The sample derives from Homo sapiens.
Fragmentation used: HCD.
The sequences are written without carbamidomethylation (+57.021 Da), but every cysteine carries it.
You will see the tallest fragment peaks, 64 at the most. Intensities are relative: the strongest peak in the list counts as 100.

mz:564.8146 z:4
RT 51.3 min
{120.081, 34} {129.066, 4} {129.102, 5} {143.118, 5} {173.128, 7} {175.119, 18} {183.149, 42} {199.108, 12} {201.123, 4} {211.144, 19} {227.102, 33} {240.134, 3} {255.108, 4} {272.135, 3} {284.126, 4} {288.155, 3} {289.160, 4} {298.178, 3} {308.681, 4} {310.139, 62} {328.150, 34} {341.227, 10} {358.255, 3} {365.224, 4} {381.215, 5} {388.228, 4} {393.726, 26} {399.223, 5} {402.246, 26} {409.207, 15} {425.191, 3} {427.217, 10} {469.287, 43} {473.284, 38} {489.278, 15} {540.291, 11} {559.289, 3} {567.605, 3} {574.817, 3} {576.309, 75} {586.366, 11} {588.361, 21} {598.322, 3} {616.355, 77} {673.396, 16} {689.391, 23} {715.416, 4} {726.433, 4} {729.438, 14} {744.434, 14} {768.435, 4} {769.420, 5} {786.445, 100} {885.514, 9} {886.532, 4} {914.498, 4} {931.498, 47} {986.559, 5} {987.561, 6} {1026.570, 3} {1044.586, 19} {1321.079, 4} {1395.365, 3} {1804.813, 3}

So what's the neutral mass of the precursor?
Neutral mass = 4 × (m/z − 1.00728) = 2255.229 Da.

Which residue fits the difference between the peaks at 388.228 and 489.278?
The separation is 101.050, consistent with threonine (T) at residue mass 101.048.

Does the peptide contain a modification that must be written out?
The answer is no.

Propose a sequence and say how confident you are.
RIAQFLSDIPETVPLSTVNR
Estimated confidence: almost certain
Next best: none found

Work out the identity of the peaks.
120.081 imm(F); 173.128 LS-CO internal; 175.119 y1; 183.149 IP-CO internal; 199.108 PE-CO internal; 201.123 LS internal; 211.144 IP internal; 227.102 PE internal; 272.135 y2-NH3; 288.155 STV internal; 289.160 y2; 298.178 TVP internal; 308.681 b5²⁺; 310.139 PET-H2O internal; 328.150 PET internal; 341.227 b3; 365.224 b6²⁺; 388.228 y3; 393.726 y7²⁺; 399.223 PLST internal; 427.217 PETV internal; 469.287 b4; 489.278 y4; 576.309 y5; 588.361 a5; 598.322 y11-NH3²⁺; 616.355 b5; 689.391 y6; 729.438 b6; 768.435 y7-H2O; 769.420 y7-NH3; 786.445 y7; 885.514 y8; 931.498 b8; 986.559 y9; 987.561 y9+i; 1026.570 b9-H2O; 1044.586 b9

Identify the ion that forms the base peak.
m/z 786.445 is labelled y7, which refers to the last 7 residues (PLSTVNR), charge 1+.

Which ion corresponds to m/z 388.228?
At m/z 388.228 the ion is y3, which denotes the last 3 residues (VNR), charge 1+.

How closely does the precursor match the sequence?
The m/z calculates to 564.8141, so the error is +0.8 ppm.